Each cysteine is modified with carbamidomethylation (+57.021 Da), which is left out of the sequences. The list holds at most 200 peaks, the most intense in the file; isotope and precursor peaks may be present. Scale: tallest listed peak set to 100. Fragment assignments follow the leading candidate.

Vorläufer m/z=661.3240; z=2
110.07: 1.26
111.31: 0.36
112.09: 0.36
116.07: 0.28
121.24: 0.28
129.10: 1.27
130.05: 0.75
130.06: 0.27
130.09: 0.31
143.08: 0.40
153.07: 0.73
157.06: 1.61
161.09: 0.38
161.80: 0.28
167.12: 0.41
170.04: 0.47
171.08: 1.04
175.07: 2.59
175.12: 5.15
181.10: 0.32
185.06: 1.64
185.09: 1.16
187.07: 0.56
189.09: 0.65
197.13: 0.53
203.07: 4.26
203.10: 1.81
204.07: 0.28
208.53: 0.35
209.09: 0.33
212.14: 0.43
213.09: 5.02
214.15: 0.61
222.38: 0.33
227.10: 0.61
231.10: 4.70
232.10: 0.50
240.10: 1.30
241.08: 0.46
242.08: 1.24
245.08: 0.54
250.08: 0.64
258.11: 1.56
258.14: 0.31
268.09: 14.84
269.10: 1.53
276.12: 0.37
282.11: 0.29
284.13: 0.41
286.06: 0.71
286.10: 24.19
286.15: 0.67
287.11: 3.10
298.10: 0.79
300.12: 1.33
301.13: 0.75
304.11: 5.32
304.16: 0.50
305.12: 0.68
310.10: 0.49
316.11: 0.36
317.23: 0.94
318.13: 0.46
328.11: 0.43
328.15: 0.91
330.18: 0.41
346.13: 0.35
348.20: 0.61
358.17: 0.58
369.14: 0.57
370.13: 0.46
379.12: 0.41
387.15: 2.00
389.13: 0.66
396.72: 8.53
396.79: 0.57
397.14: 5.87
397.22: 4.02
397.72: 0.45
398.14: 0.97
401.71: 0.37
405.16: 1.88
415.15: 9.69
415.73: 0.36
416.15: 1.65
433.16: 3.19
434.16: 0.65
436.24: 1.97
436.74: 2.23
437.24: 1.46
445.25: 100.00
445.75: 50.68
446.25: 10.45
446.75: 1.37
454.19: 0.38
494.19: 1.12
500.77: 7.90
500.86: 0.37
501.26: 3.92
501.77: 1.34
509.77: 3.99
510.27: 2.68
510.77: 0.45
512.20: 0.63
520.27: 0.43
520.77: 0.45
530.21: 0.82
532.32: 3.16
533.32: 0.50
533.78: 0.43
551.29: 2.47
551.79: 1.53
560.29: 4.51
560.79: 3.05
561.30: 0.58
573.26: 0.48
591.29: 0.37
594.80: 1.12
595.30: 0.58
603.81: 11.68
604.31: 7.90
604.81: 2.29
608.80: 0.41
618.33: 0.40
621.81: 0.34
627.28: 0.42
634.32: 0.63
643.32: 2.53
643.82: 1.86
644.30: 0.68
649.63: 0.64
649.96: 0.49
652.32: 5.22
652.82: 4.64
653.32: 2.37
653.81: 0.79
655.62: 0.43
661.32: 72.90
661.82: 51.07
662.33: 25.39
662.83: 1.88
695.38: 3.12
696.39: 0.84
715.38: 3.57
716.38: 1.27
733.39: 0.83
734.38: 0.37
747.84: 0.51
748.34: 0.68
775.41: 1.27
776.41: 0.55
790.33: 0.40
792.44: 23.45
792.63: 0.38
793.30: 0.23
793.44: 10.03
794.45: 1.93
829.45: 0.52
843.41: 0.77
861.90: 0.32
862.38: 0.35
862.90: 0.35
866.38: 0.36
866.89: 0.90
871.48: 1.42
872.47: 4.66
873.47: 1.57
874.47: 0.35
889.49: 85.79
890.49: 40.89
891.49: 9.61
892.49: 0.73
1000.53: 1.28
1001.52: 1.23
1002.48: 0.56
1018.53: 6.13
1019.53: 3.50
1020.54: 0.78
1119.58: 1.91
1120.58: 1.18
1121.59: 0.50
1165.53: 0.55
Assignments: 112.09 imm(R-NH3), 157.06 b2-H2O, 175.07 b2, 175.12 y1, 276.12 a3, 286.10 b3-H2O, 287.11 b3-H2O isotope, 304.11 b3, 305.12 b3 isotope, 405.16 a4, 415.15 b4-H2O, 416.15 b4-H2O isotope, 433.16 b4, 434.16 b4 isotope, 436.74 y7-NH3^2+, 437.24 y7-NH3^2+ isotope, 445.25 y7^2+, 445.75 y7^2+ isotope, 446.25 y7^2+ 2nd isotope, 446.75 y7^2+ 3rd isotope, 500.77 y8-H2O^2+, 501.26 y8-H2O^2+ isotope, 501.77 y8-H2O^2+ 2nd isotope, 509.77 y8^2+, 510.27 y8^2+ isotope, 510.77 y8^2+ 2nd isotope, 608.80 y10-H2O^2+, 652.32 precursor-H2O^2+, 652.82 precursor-H2O^2+ isotope, 653.32 precursor-H2O^2+ 2nd isotope, 653.81 precursor-H2O^2+ 3rd isotope, 661.32 precursor^2+, 661.82 precursor^2+ isotope, 662.33 precursor^2+ 2nd isotope, 662.83 precursor^2+ 3rd isotope, 872.47 y7-NH3, 873.47 y7-NH3 isotope, 874.47 y7-NH3 2nd isotope, 889.49 y7, 890.49 y7 isotope, 891.49 y7 2nd isotope, 892.49 y7 3rd isotope, 1000.53 y8-H2O, 1018.53 y8, 1019.53 y8 isotope, 1020.54 y8 2nd isotope
Putative peptide: SSEELACKLQ(+0.98)R (tentative)

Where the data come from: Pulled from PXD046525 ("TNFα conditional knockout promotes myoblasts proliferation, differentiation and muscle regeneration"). Sample species: Mus musculus. The sample: material: primary myoblasts; genotype: floxed control (Tnf flox); time: 2 days differentiation; extract: cytoplasmic protein fraction. Protein cleavage by trypsin. Fragment spectra were generated by HCD and measured on Orbitrap Exploris 480.